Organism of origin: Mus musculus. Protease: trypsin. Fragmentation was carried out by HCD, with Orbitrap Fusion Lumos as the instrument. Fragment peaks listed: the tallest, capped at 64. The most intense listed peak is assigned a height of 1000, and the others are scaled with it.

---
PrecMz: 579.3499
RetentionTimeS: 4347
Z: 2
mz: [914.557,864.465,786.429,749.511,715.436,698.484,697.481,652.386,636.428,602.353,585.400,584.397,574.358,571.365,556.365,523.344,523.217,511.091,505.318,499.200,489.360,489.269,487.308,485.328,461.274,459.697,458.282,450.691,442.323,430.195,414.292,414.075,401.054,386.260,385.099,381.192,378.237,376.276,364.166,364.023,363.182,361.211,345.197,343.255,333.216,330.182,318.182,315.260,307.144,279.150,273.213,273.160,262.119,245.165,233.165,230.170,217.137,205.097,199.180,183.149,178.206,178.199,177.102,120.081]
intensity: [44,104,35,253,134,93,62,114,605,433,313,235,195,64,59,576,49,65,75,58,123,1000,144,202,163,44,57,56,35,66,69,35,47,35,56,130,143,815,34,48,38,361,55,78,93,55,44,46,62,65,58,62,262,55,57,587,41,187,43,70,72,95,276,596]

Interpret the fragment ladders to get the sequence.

The precursor sits at m/z 579.3499 with charge 2+, so the neutral mass is 1156.685 Da.

y series, C-terminal residue first, counted from water plus a proton (19.018):
y1 376.276: +357.258 = K(+229.16)
y2 523.344: +147.068 = F
y3 636.428: +113.084 = L/I
y4 749.511: +113.083 = L/I
Subtracting the last y ion from MH+: 408.18 = a stretch of undetermined residues

b ions in order from the N-terminus, measured from a proton (1.007):
b2 205.097: +204.090 = a gap, perhaps F + G
b3 262.119: +57.022 = G

Joining the ladders at b 262.119 and y 749.511: 147.07 = F

Partial sequence: <gap 204.090>GFLLFK(+229.16). L = Leu or Ile.

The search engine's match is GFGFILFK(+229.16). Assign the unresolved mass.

204.090 Da is GF, whose residues add up to 204.090.
Peptide mass: 1156.685 Da (calculated).

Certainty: 99%
Interpreted peaks: 376.28 [y1+], 523.34 [y2+], 636.43 [y3+], 749.51 [y4+], 205.10 [b2+], 262.12 [b3+], 177.10 [a2+], 318.18 [int GFI], 120.08 [imm F], 230.17 [intact tag]